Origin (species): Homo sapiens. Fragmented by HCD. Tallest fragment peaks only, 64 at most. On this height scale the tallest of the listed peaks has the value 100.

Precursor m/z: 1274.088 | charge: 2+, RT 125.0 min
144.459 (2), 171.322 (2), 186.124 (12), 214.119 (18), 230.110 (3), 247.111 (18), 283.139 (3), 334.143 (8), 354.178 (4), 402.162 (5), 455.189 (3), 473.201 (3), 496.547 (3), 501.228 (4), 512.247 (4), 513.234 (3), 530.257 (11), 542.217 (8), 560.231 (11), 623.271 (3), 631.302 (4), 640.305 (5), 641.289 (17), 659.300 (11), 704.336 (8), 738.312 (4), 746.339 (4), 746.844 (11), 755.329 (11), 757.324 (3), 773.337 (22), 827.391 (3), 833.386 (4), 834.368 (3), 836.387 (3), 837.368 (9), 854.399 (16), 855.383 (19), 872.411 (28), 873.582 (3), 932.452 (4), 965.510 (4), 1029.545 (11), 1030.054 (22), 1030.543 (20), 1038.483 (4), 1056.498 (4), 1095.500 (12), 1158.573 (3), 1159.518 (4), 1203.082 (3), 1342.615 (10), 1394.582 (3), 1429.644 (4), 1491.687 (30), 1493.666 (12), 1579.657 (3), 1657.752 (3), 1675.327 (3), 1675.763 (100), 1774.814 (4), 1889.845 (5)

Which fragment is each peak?
247.11: y(2) +PM; 334.14: y(3) +S; 704.34: y(6) +RVD; 833.39: y(7) +E; 932.45: y(8) +V; 1095.50: y(9) +Y; 1491.69: y(13); 746.34: y(13)(2+); 1675.76: y(15) +PS; 1774.81: y(16) +V; 1889.85: y(17) +D; 214.12: b(2) +NV; 530.26: b(6); 773.34: b(8) +QD; 872.41: b(9) +V; 1056.50: b(11) +PS; 1657.75: y(15)-18; 283.14: b(3)-18; 354.18: b(4)-18; 512.25: b(6)-18; 513.23: b(6)-17; 640.31: b(7)-18; 641.29: b(7)-17; 755.33: b(8)-18; 854.40: b(9)-18; 855.38: b(9)-17; 1038.48: b(11)-18; 186.12: a(2); 402.16: int GTQD; 560.23: int PPSDY; 659.30: int PPSDYV

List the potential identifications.
NVSAGTQDVPSPPSDYVERVDSPM (high)

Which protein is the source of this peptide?
Occludin (OCLN, Q16625), residues 300 to 323.